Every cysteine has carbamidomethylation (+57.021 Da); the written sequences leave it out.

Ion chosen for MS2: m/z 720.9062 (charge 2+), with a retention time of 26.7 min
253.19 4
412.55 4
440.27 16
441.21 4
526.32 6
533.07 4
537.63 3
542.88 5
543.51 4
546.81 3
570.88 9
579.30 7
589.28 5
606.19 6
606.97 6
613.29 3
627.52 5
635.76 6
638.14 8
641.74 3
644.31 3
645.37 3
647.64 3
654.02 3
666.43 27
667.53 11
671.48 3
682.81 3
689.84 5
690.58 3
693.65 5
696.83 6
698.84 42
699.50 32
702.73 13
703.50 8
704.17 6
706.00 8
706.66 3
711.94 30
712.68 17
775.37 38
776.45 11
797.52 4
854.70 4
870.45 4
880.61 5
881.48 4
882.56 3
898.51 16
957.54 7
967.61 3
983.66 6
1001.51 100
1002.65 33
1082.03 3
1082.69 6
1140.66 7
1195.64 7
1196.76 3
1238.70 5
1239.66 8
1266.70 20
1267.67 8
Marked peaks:
b4 440.27
b4 M+1 441.21
y5-17 526.32
y10^2+ 579.30
y6 644.31
b6 666.43
b6 M+1 667.53
y12^2+ 671.48
parent-18^2+ 711.94
parent-17^2+ 712.68
y7 775.37
y7 M+1 776.45
b7 797.52
a8 870.45
b8-18 880.61
b8 898.51
y9 1001.51
y9 M+1 1002.65
b10 1082.69
y10-17 1140.66
b11 1195.64
b11 M+1 1196.76
a12 1238.70
b12 1266.70
b12 M+1 1267.67
Interpretation: VALRPEMTPSLAR
Assignment confidence: 99%
Could also be: nothing close
Chemical formula: C62H109N19O18S
Precursor error: +4.1 ppm
Matched intensity: 60%
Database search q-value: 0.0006
Organism: Trypanosoma brucei

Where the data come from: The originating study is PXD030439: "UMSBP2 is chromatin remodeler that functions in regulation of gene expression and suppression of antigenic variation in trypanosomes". The sample was prepared from Trypanosoma brucei. Sample details: material: cell lysate; treatment: affinity pull-down with TbUMSBP2 bait; extract: high-salt eluate, SDS-PAGE gel band, tryptic digest. Proteins were digested with trypsin. Peptides were fragmented with CID and the spectra were recorded on LTQ Orbitrap. Fragment tolerance: 0.5 m/z.